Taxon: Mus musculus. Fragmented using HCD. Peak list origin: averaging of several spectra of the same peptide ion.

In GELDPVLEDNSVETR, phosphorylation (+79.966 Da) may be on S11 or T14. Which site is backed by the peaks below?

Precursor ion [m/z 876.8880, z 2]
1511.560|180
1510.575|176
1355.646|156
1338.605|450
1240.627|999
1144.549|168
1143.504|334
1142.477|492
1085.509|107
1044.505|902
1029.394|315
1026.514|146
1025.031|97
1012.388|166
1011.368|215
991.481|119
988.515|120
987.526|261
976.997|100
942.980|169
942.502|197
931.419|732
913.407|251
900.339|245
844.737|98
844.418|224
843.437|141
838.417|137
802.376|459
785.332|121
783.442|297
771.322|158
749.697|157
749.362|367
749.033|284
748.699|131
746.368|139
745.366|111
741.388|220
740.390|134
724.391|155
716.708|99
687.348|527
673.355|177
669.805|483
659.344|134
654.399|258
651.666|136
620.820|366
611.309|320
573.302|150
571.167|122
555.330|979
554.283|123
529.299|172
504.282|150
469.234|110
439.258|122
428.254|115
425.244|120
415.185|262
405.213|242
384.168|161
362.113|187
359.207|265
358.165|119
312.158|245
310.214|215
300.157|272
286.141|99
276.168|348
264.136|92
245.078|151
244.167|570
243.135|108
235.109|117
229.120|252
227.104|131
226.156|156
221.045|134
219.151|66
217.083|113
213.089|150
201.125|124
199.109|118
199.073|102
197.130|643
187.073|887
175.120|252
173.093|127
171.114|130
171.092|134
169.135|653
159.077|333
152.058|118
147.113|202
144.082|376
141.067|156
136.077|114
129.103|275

The residue carrying it is S11: GELDPVLEDNS[Phospho]VETR. y2 at 276.168, y3 at 405.213 and y4 at 504.282 will fit S11 but will not fit T14.

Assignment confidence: confident
Assigned peaks: 159.077 a2; 169.135 int(PV-CO); 175.120 y1; 187.073 b2; 197.130 int(PV); 201.125 int(LD-CO); 213.089 int(DP); 217.083 int(ED-CO); 229.120 int(LD); 243.135 int(EL); 245.078 int(ED); 276.168 y2; 300.157 b3; 310.214 int(PVL); 312.158 int(DPV); 358.165 int(ELD); 405.213 y3; 415.185 b4; 425.244 int(LDPV); 439.258 int(PVLE); 504.282 y4; 554.283 int(PVLED); 573.302 y5-H3PO4; 611.309 b6; 620.820 y11-H3PO4++; 669.805 y11++; 687.348 y6-H3PO4; 724.391 b7; 785.332 y6; 802.376 y7-H3PO4; 931.419 y8-H3PO4; 1029.394 y8; 1044.505 y9-H3PO4; 1142.477 y9; 1240.627 y11-H3PO4; 1338.605 y11; 1355.646 y12-H3PO4